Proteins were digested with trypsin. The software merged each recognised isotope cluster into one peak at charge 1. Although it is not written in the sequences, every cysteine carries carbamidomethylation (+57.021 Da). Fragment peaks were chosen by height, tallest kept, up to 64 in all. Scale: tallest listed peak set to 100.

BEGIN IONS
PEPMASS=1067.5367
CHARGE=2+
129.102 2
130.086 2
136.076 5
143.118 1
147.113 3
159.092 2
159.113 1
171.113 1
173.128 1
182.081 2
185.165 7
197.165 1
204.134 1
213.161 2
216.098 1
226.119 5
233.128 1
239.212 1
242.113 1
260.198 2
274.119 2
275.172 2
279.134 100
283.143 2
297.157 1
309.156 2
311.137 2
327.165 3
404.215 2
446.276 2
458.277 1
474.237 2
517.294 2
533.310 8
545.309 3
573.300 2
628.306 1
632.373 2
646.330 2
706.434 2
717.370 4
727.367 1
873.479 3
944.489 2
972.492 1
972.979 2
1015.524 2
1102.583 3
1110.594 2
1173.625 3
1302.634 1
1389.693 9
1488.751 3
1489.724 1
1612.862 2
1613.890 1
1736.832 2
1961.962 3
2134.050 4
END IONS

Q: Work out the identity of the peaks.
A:
147.113 y1 +K
204.134 y2 +G
275.172 y3 +A
404.215 y4 +E
517.294 y5 +I
717.370 y7 +AE
873.479 y9 +GV
944.489 y10 +A
1015.524 y11 +A
1102.583 y12 +S
1173.625 y13 +A
1302.634 y14 +E
1389.693 y15 +S
1961.962 y20
646.330 b6
1488.751 b16
129.102 y1-18
130.086 y1-17
972.492 y20-18^2
972.979 y20-17^2
628.306 b6-18
727.367 b7-18
297.157 internal APQ
309.156 internal PQT-18
327.165 internal PQT
474.237 internal PQTF
573.300 internal PQTFV

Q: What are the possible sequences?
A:
1) TAPQTFVSEASAAGVAEIEAGK: 0.99

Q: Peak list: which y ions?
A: y1, y2, y3, y4, y5, y7, y9, y10, y11, y12, y13, y14, y15 and y20.

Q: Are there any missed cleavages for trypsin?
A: There are none.

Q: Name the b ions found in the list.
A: b6 and b16.

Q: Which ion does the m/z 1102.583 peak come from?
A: m/z 1102.583 corresponds to y12, i.e. the last 12 residues (SAAGVAEIEAGK), charge 1+.